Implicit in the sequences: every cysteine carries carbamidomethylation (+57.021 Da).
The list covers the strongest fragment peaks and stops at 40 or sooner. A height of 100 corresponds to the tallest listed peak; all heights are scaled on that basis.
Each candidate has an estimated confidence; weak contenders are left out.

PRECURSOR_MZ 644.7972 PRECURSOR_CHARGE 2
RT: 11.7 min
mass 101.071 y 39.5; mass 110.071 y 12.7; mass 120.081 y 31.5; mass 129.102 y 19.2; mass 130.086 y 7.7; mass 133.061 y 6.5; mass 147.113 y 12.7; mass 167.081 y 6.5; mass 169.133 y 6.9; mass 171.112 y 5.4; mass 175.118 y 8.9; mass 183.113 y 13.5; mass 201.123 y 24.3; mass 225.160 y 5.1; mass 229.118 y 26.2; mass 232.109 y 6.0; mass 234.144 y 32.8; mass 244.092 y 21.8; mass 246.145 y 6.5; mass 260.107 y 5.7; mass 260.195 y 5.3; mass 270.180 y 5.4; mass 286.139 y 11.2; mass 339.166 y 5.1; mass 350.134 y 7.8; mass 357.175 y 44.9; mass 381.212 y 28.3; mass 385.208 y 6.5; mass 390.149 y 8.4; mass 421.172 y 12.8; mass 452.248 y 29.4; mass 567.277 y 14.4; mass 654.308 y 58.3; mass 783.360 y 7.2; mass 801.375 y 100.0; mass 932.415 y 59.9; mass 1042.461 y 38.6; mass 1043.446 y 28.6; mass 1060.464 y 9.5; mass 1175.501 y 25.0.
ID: LDQMFSDAFSK
ID confidence: very strong, 99%
Modifications: none
Elemental formula: C57H85N13O19S
Theoretical neutral mass: 1287.5805 Da
Error: -0.5 ppm
Explained intensity: 87%
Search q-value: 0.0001
Precursor neutral mass: 1287.580 Da
Peaks accounted for: y7 at 801.375; y8 at 932.415; y6 at 654.308; b3 at 357.175; Q immonium at 101.071; y9-H2O at 1042.461; y2 at 234.144; F immonium at 120.081; y4 at 452.248; y9-NH3 at 1043.446; y3 at 381.212; b2 at 229.118; y10 at 1175.501; a2 at 201.123; int DQ at 244.092; y1-H2O at 129.102; y5 at 567.277; int FSDA at 421.172; y1 at 147.113; y9 at 1060.464; int FSD at 350.134; y1-NH3 at 130.086; y7-H2O at 783.360; int QM-CO at 232.109; int QM at 260.107; b3-H2O at 339.166

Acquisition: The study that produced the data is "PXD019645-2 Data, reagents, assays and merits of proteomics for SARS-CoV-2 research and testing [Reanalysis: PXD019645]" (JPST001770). The protein sample was treated with trypsin for digestion. These spectra were measured on Orbitrap Fusion Lumos.